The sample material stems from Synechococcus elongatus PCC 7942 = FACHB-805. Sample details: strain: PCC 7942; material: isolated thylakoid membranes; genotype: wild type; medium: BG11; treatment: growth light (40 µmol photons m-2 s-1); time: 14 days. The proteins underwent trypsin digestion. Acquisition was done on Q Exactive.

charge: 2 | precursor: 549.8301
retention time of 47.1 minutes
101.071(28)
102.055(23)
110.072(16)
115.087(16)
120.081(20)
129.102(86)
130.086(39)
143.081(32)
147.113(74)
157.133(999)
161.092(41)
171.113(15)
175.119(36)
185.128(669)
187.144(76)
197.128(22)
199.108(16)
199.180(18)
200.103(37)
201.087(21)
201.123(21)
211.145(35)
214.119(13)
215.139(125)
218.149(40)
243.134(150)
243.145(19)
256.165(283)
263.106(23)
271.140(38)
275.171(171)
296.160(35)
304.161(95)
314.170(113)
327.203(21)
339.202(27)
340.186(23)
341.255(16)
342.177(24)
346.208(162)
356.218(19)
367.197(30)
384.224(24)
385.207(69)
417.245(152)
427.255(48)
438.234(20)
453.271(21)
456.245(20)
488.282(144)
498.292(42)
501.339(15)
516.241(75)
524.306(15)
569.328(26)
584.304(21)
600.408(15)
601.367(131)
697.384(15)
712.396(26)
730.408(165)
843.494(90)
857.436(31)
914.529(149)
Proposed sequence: AIALELAAAGAK, 99%
Theoretical neutral mass: 1097.6445 Da
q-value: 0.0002
Protein: 3-oxoacyl-[acyl-carrier-protein] reductase (Synpcc7942_0684, Q31QF3)
Position in protein: 23-34
Organism: Synechococcus elongatus
Ion assignments: imm E = 102.055, AA-CO internal = 115.087, y1-H2O+ = 129.102, y1-NH3+ = 130.086, AA internal = 143.081, y1+ = 147.113, a2+ = 157.133, b2+ = 185.128, AAG internal = 200.103, y2-NH3+ = 201.123, AAA internal = 214.119, LE-CO internal = 215.139, y2+ = 218.149, LE internal = 243.134, b3+ = 256.165, AAAG internal = 271.140, y3+ = 275.171, ALE-H2O internal = 296.160, ALE internal = 314.170, LAAA internal = 327.203, y4+ = 346.208, LEL internal = 356.218, ELAA internal = 385.207, y5+ = 417.245, IALE internal = 427.255, y6+ = 488.282, b5+ = 498.292, y7+ = 601.367, y8-H2O+ = 712.396, y8+ = 730.408, y9+ = 843.494, y10+ = 914.529